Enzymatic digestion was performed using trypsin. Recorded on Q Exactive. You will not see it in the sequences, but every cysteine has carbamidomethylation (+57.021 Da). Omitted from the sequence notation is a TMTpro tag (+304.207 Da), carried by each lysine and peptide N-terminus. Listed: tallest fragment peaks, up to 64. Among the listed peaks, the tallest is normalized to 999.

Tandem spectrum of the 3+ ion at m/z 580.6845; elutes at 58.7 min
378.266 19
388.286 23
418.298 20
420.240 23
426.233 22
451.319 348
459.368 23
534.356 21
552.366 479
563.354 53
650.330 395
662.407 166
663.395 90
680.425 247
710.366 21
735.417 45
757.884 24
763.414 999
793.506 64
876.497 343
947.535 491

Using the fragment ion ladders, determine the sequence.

The precursor is at m/z 580.6845, its charge is 3+, and its neutral mass is 1739.032 Da.

The y ladder begins at 19.018 (water plus a proton) and is read from the C-terminus:
y1 451.319: +432.301 = K(+304.21)
y2 552.366: +101.047 = T
y3 680.425: +128.059 = Q
y4 793.506: +113.081 = L/I
Taking the last y ion from MH+ leaves 946.53 = a stretch that the mass alone does not identify

Starting from a proton (1.007), the b series reads from the N-terminus:
b1 420.240: +419.233 = D with the terminal +304.21
b3 650.330: +230.090 = tentatively E + T, or M + V, order unknown
b4 763.414: +113.084 = L/I
b5 876.497: +113.083 = L/I
b6 947.535: +71.038 = A

Combined: D(230.090 Da)LLALQTK. These steps give only the mass of each gap. L = Leu or Ile.

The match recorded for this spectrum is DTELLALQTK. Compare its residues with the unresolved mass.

230.090: TE, 230.090 by calculation
Whole peptide: calculated 1739.033 Da, measured 1739.032.

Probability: 95%
Explained peaks:
- y1, 451.32
- y2, 552.37
- y3, 680.43
- y4, 793.51
- b1, 420.24
- b3, 650.33
- b4, 763.41
- b5, 876.50
- b6, 947.54
- y2-H2O, 534.36
- y3-H2O, 662.41
- y3-NH3, 663.40
- a4, 735.42